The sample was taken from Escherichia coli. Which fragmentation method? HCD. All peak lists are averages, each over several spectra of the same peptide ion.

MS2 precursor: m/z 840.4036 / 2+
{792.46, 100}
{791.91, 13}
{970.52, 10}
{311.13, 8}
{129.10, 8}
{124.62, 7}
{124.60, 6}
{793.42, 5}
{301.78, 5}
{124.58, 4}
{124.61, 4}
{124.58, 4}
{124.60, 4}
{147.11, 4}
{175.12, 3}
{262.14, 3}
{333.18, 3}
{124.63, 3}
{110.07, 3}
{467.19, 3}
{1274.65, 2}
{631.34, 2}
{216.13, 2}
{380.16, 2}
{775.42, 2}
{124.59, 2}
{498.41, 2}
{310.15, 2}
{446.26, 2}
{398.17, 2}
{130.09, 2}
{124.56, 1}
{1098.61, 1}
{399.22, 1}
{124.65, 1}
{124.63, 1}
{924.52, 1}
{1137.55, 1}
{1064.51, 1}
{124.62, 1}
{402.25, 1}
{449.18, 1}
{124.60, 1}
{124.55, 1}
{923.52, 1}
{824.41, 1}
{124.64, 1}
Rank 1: QAQSS[+79.9663]KPEIGQLADK
How sure: medium
Runners-up: QAQS[+79.9663]SKPEIGQLADK, very low
The peaks do not settle the modification site.
From protein: Copper-exporting P-type ATPase (copA, Q59385); Residues: 421-435
Assigned peaks (top candidate):
{792.46, 100} (?)
{791.91, 13} (?)
{970.52, 10} (y9)
{311.13, 8} (b3-NH3)
{129.10, 8} (y1-H2O)
{124.62, 7} (?)
{124.60, 6} (?)
{793.42, 5} (?)
{301.78, 5} (?)
{124.58, 4} (?)
{124.61, 4} (?)
{124.58, 4} (?)
{124.60, 4} (?)
{147.11, 4} (y1)
{175.12, 3} (?)
{262.14, 3} (y2)
{333.18, 3} (y3)
{124.63, 3} (?)
{110.07, 3} (?)
{467.19, 3} (?)
{1274.65, 2} (?)
{631.34, 2} (y6)
{216.13, 2} (?)
{380.16, 2} (?)
{775.42, 2} (?)
{124.59, 2} (?)
{498.41, 2} (?)
{310.15, 2} (b3-H2O)
{446.26, 2} (y4)
{398.17, 2} (b4-NH3)
{130.09, 2} (y1-NH3)
{124.56, 1} (?)
{1098.61, 1} (y10)
{399.22, 1} (?)
{124.65, 1} (?)
{124.63, 1} (?)
{924.52, 1} (?)
{1137.55, 1} (?)
{1064.51, 1} (?)
{124.62, 1} (?)
{402.25, 1} (?)
{449.18, 1} (?)
{124.60, 1} (?)
{124.55, 1} (?)
{923.52, 1} (?)
{824.41, 1} (?)
{124.64, 1} (?)